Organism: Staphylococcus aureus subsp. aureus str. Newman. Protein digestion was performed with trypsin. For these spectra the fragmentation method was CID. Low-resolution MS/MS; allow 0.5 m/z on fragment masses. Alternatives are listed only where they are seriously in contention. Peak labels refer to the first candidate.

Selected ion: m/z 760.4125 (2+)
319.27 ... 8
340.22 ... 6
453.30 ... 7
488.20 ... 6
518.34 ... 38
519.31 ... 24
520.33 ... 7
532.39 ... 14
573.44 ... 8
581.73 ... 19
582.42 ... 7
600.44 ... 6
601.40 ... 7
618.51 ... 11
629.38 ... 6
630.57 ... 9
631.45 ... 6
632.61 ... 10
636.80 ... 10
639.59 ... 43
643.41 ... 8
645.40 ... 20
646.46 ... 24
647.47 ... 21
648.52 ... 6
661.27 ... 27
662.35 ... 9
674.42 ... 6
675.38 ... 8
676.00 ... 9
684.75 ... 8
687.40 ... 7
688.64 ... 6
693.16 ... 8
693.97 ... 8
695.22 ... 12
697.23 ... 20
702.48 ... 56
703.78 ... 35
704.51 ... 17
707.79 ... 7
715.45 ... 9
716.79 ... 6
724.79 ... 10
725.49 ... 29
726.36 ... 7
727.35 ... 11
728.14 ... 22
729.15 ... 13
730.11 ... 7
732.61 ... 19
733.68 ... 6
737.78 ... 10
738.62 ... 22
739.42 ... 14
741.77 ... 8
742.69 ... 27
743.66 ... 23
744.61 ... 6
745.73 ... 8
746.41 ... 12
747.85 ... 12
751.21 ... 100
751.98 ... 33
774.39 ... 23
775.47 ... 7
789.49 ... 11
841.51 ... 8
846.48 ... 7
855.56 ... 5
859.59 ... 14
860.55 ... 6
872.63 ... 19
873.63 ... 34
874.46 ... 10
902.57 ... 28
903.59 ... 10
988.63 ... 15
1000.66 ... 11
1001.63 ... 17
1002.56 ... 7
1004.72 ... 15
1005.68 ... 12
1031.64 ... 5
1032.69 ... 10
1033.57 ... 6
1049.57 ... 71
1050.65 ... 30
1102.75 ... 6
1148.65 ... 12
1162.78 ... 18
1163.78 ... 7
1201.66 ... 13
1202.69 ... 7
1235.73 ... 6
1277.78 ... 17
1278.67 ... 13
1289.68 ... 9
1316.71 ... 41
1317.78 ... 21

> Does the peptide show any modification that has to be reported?
The answer is no.

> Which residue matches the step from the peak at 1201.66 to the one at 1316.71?
Taking the difference yields 115.05, in agreement with aspartate (D), residue mass 115.03.

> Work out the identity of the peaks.
319.27: y3 +DGK
532.39: y5 +NV
661.27: y6 +E
774.39: y7 +I
902.57: y8 +K
1049.57: y9 +F
1148.65: y10 +V
1235.73: y11 +S
675.38: y12²⁺ +N
703.78: y13²⁺ +G
746.41: b7
859.59: b8 +I
988.63: b9 +E
1201.66: b11 +NV
1316.71: b12 +D
1031.64: y9-H2O
453.30: b5-H2O
600.44: b6-H2O
601.40: b6-NH3
841.51: b8-H2O
618.51: y11²⁺ or b6
751.21: parent-H2O²⁺
662.35: y6 13C
775.47: y7 13C
860.55: b8 13C
903.59: y8 13C
1050.65: y9 13C
1202.69: b11 13C
1317.78: b12 13C

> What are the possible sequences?
IGNSVFKIENVDGK
ID confidence: 0.99